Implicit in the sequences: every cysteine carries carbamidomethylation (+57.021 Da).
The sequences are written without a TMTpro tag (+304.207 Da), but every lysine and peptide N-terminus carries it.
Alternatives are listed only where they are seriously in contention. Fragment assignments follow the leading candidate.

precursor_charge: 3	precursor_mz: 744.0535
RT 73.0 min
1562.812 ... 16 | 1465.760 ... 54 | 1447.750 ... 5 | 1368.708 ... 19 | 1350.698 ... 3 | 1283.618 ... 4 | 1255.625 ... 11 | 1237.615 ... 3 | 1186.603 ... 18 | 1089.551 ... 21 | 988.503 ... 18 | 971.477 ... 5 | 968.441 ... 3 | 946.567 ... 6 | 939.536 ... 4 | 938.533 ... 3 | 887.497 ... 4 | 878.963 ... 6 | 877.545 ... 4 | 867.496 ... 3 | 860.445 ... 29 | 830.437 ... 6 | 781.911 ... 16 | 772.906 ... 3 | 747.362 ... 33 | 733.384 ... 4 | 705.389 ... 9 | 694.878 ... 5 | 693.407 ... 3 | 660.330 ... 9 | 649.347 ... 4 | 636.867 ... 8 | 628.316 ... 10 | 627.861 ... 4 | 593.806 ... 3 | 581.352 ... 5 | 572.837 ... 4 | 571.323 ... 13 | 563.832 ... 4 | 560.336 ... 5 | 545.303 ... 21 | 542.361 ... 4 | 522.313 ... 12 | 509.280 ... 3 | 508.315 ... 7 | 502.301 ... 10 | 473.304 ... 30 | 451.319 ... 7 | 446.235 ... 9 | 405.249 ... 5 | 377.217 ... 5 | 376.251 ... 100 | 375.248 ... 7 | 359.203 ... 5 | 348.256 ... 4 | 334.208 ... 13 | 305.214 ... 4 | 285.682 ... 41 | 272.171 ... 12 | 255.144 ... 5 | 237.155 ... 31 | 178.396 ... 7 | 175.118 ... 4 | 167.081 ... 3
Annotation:
mz,ion
175.118,y1
272.171,y2
359.203,y3
446.235,y4
545.303,y5
660.330,y6
747.362,y7
860.445,y8
988.503,y9
1089.551,y10
1186.603,y11
593.806,y11++
376.251,b1
473.304,b2
877.545,b6
255.144,y2-NH3
971.477,y9-NH3
1255.625,y12-H3PO4
628.316,y12-H3PO4++
1368.708,y13-H3PO4
733.384,y14-H3PO4++
1562.812,y15-H3PO4
781.911,y15-H3PO4++
830.437,y16-H3PO4++
878.963,y17-H3PO4++
946.567,b7-H3PO4
348.256,a1
542.361,a3
405.249,internal PPPI
502.301,internal PPPPI
305.214,intact tag
Best hit: APPPPIS[Phospho]PTQLSDVSSPR, probability 99%
Modifications: phosphorylation on S7
Calculated monoisotopic mass: 2229.1367 Da
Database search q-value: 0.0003
Species: Homo sapiens
Observed mass: 2229.139 Da

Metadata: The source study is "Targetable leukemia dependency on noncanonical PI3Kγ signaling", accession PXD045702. The sample was obtained from Homo sapiens. Sample conditions: extract: phosphopeptide enrichment (Fe-NTA). enzyme=trypsin. Fragmentation by HCD; spectra measured on Orbitrap Fusion Lumos.